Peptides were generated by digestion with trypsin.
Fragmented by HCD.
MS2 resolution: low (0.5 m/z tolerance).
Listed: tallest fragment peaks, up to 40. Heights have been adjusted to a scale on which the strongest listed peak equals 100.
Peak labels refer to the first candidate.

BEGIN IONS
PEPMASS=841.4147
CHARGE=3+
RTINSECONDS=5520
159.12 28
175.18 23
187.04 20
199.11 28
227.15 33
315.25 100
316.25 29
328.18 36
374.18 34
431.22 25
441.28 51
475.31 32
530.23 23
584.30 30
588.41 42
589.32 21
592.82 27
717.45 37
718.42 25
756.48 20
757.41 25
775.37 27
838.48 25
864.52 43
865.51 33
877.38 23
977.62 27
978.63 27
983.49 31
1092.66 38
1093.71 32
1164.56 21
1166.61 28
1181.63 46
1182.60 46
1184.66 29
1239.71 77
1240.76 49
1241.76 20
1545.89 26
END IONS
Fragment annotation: y1 = 175.18, y3^2 = 159.12, y4 = 374.18, y5 = 475.31, y6 = 588.41, y7 = 717.45, y8 = 864.52, y9 = 977.62, y10 = 1092.66, y11 = 1239.71, b2 = 328.18, b3 = 441.28, b9 = 983.49, b11 = 1184.66, b11^2 = 592.82, b14 = 1545.89, b11-18 = 1166.61, y6 M+1 = 589.32, y10 M+1 = 1093.71, y11 M+1 = 1240.76
Call: (cam)-NRIPESGGDNSVFDIFELTGAAR
Confidence: outside chance
Alternative assignments: (cam)-NRLPESGGDNSVFDIFELTGAAR (outside chance)